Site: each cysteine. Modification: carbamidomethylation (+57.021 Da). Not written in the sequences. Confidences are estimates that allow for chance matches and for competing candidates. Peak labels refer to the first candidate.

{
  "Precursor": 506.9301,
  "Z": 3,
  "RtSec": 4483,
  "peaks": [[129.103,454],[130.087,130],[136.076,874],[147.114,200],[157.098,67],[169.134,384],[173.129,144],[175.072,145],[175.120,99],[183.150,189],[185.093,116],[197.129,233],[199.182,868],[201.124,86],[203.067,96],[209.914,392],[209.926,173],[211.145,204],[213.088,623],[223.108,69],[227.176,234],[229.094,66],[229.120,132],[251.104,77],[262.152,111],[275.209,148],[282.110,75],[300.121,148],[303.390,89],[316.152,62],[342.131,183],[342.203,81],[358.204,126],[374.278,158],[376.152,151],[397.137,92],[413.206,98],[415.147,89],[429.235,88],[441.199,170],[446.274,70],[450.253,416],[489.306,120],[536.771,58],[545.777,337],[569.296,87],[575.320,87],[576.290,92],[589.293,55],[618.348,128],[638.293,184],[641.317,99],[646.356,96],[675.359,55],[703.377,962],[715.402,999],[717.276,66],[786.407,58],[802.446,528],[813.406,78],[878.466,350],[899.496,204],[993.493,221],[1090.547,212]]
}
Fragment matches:
y1	147.114
y2	275.209
y3	374.278
y4	489.306
y5	618.348
y6	715.402
y6++	358.204
y7	878.466
y8	993.493
y9	1090.547
y9++	545.777
y10++	589.293
b2	227.176
b3	342.203
b4	429.235
b6	641.317
y1-H2O	129.103
y1-NH3	130.087
y9-H2O++	536.771
y11-NH3++	638.293
a2	199.182
SP-CO internal	157.098
DS-CO internal	175.072
SP internal	185.093
LD-CO internal	201.124
DS internal	203.067
PD internal	213.088
LD internal	229.120
DSP-H2O internal	282.110
DSP internal	300.121
LDS internal	316.152
PED internal	342.131
PDY internal	376.152
LDSP internal	413.206
DSPD internal	415.147
PEDV internal	441.199
PEDVK internal	569.296
PDYPED internal	717.276
immonium Y	136.076
Rank 1: LLDSPDYPEDVKK
Confidence: confident, 99%
Bond coverage: 11 of 12
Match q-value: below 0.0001
Stretches of unproven order: none
Likely co-fragmented peptide: IPVGAETLGR (2+, m/z 506.80): y1 175.120, b2 211.145, y4 446.274, y5 575.320, y6 646.356, y7 703.377, y8 802.446, y9 899.496

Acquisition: Organism: Drosophila melanogaster. The enzyme used for digestion was trypsin. Note that fragmentation was by HCD.